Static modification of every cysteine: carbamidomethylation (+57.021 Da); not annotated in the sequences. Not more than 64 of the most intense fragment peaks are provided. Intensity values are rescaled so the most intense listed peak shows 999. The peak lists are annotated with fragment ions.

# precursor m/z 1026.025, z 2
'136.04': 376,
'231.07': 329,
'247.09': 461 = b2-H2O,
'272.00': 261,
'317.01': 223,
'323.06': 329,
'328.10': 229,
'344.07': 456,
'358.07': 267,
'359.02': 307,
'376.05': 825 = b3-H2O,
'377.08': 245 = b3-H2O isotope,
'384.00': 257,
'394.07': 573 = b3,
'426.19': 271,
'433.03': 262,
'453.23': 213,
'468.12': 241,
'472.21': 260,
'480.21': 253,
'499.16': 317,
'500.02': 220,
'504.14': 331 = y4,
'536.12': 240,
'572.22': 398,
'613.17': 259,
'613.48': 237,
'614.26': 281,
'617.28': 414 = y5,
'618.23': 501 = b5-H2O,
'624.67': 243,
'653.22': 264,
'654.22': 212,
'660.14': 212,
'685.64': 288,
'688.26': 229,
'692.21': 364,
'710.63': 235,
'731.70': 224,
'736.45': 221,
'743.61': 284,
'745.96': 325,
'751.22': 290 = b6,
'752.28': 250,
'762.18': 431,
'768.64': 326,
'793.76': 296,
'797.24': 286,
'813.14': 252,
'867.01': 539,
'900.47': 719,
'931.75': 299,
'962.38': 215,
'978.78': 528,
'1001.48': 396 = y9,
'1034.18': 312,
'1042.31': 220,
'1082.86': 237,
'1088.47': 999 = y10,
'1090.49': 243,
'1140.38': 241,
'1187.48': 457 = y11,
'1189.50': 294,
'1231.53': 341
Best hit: YTELEDLVSPSSIIDIEK
Conf.: 90%
Modified residues: none | Elemental formula: C91H147N19O34 | Calculated mass: 2050.0358 Da | Matched intensity: 26% | Backbone bonds with an ion: 7 of 17 | Protein match: Beta-ketoacyl synthase (Tery_3822, Q10Y08) | Species: Trichodesmium erythraeum | Observed mass: 2050.035 Da

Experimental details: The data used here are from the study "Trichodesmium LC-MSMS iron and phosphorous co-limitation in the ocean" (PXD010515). The sample was taken from Trichodesmium erythraeum IMS101. Sample conditions: strain: IMS101. Peptides were generated by digestion with trypsin. Acquisition was done on Orbitrap Fusion. MS2 resolution: low (0.5 m/z tolerance).